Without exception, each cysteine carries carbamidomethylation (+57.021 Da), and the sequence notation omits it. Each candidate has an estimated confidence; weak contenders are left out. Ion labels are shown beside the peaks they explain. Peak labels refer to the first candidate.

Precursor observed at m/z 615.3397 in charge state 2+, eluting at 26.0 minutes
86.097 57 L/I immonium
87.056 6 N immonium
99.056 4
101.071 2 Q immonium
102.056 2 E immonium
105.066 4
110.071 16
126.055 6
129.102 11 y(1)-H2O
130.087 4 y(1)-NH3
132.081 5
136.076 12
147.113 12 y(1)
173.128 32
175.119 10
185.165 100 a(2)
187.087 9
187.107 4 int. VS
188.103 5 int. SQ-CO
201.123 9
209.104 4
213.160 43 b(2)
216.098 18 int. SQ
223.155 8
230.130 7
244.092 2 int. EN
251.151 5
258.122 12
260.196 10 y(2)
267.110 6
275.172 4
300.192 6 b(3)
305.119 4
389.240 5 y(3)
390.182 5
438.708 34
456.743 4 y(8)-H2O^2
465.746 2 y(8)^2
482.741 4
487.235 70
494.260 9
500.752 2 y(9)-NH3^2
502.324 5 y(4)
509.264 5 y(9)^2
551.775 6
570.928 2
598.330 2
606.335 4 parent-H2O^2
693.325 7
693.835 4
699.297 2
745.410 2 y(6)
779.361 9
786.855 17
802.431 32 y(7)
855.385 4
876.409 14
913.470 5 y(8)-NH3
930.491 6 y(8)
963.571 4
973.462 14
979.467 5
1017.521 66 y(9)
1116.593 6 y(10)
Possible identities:
#1 IVSQGENLELK (0.99)
Modified residues: none
Chemical formula: C53H92N14O19
Error: -1.2 ppm
Share of listed intensity explained: 54%
Cleavages seen: 9 of 10
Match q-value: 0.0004
Order not shown by the fragments: E6-N7

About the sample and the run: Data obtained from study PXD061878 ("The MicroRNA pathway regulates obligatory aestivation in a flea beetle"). Taxonomy: Psylliodes chrysocephalus. The sample: material: whole body, adult females (pool of 4). Proteolysis was carried out with trypsin. For these measurements the instrument was Q Exactive and fragmentation was done by HCD.